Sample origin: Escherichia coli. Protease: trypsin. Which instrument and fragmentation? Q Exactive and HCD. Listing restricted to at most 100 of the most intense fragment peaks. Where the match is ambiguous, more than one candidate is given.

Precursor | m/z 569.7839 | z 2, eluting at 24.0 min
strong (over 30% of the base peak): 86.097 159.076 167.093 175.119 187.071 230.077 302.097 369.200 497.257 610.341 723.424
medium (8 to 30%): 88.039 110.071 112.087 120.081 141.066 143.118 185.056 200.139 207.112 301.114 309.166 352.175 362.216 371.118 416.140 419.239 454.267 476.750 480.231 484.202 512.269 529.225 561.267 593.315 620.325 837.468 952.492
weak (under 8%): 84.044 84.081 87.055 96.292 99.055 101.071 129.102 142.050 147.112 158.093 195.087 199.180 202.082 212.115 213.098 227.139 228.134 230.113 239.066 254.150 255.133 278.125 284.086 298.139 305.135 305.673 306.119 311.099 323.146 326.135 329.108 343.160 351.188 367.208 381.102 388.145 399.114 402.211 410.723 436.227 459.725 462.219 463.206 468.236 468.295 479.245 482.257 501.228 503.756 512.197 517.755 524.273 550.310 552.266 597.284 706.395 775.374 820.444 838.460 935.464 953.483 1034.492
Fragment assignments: 175.119 is y1 +R, 369.200 is y2 +H(cam), 497.257 is y3 +Q, 610.341 is y4 +L, 305.673 is y4^2+, 723.424 is y5 +L, 362.216 is y5^2+, 837.468 is y6 +N, 419.239 is y6^2+, 952.492 is y7 +D, 476.750 is y7^2+, 512.269 is y8^2+ +A, 187.071 is b2 +DA, 302.097 is b3 +D, 416.140 is b4 +N, 529.225 is b5 +L, 158.093 is y1-NH3, 351.188 is y2-H2O, 352.175 is y2-NH3, 479.245 is y3-H2O, 480.231 is y3-NH3, 593.315 is y4-NH3, 706.395 is y5-NH3, 820.444 is y6-NH3, 410.723 is y6-NH3^2+, 935.464 is y7-NH3, 468.236 is y7-NH3^2+, 503.756 is y8-NH3^2+, 284.086 is b3-H2O, 399.114 is b4-NH3, 512.197 is b5-NH3, 88.039 is a1, 159.076 is a2, 388.145 is a4, 501.228 is a5, 561.267 is p-NH3^2+, 200.139 is internal NL-CO, 202.082 is internal DN-CO, 228.134 is internal NL, 230.077 is internal DN, 301.114 is internal ADN, 323.146 is internal QH(cam), 343.160 is internal DNL, 436.227 is internal LQH(cam), 84.044 is imm. Q-NH3, 86.097 is imm. L/I, 87.055 is imm. N, 101.071 is imm. Q, 110.071 is imm. H, 112.087 is imm. R-NH3
Best candidate: DADNLLQH(cam)R (90%)
Monoisotopic mass: 1137.5527 Da | Error: +0.5 ppm | Intensity explained: 73% | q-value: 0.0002 | Protein match: Fructose-bisphosphate aldolase class 1 (fbaB, P0A991) | Residues: 11-19